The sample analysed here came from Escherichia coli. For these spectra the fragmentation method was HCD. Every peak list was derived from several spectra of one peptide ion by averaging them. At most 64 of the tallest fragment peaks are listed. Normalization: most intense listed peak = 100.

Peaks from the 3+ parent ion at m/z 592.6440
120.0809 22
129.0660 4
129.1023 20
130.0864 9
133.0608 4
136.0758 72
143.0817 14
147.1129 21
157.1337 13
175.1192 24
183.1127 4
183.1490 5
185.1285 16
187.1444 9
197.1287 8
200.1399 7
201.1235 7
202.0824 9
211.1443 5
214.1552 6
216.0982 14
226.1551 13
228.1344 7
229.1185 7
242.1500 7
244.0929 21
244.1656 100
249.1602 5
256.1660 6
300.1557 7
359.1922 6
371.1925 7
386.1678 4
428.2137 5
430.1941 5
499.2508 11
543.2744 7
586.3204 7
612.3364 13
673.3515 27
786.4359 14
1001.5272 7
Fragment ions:
  244.17 y2
  136.08 Y immonium
  673.35 y6
  244.09 internal DQ
  147.11 y1
  129.10 y1-H2O
  185.13 internal AL
  143.08 b2
  216.10 internal SQ
  786.44 y7
  612.34 b6
  157.13 internal AL-CO
  226.16 y2-H2O
  499.25 b5
  130.09 y1-NH3
  202.08 internal SN
  229.12 internal LD
  242.15 internal QL
  300.16 internal ALD
  371.19 b4
  1001.53 y9
  201.12 internal LS
  586.32 y5
  200.14 internal NL-CO
  228.13 internal NL
  256.17 b3
  359.19 y3
  214.16 internal QL-CO
  430.19 internal SNLD
  428.21 internal ALDQ
  183.11 internal LS-H2O
Proposed peptide: AALDQLYSQLSNLDPK
Certainty: almost certain
Alternative assignments: -
Modifications: none
Formula: C78H126N20O27
Calculated monoisotopic mass: 1774.9101 Da
Protein's organism: Escherichia coli